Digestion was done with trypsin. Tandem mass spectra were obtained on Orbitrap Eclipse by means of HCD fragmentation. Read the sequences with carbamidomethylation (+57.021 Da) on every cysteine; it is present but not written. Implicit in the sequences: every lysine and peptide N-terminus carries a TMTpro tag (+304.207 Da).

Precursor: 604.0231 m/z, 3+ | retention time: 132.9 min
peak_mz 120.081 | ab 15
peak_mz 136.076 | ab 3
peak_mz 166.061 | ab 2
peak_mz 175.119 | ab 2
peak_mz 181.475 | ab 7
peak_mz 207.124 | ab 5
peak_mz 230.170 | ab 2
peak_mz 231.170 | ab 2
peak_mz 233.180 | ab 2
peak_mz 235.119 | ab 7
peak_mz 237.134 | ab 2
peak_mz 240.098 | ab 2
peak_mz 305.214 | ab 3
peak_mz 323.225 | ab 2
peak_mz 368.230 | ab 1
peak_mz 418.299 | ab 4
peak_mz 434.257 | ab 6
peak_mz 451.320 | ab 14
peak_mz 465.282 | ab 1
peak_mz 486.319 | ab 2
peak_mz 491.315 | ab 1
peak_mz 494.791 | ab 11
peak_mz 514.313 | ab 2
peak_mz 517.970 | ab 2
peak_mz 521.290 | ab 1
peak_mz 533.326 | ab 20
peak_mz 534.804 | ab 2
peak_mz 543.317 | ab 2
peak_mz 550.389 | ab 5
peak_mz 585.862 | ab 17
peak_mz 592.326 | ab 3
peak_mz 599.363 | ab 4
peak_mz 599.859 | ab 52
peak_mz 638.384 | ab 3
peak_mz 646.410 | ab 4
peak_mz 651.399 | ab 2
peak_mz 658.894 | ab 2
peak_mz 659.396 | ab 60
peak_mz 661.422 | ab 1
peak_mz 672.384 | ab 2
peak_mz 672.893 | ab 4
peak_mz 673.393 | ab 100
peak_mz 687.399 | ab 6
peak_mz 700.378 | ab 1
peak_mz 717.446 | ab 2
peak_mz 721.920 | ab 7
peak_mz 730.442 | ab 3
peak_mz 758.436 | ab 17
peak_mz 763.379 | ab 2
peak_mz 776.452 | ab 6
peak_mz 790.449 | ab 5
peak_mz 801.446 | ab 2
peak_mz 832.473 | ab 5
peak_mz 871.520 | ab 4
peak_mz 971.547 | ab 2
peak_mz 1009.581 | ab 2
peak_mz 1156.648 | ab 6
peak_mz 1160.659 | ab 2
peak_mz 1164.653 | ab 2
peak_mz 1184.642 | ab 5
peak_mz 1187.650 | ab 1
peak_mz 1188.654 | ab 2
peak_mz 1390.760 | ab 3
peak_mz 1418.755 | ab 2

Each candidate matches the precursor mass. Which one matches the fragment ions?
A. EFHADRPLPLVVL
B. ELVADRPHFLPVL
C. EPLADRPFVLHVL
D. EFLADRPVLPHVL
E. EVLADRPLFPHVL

E, namely EVLADRPLFPHVL. Matched b and y fragment ions: 3 for A, 9 for B, 5 for C, 7 for D and 15 for E.

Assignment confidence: 99%
Annotation: {"120.08": "imm(F)", "207.12": "int. PH-CO", "231.17": "y2", "235.12": "int. PH", "237.13": "int. HV", "305.21": "tag ion", "368.23": "y3", "434.26": "b1", "465.28": "y4", "494.79": "b6++", "514.31": "int. RPLF", "533.33": "b2", "534.80": "b7-NH3++", "543.32": "b7++", "592.33": "int. PLFPH", "599.86": "b8++", "646.41": "b3", "673.39": "b9++", "717.45": "b4", "721.92": "b10++", "790.45": "b11++", "832.47": "b5", "971.55": "b6-NH3", "1164.65": "y10"}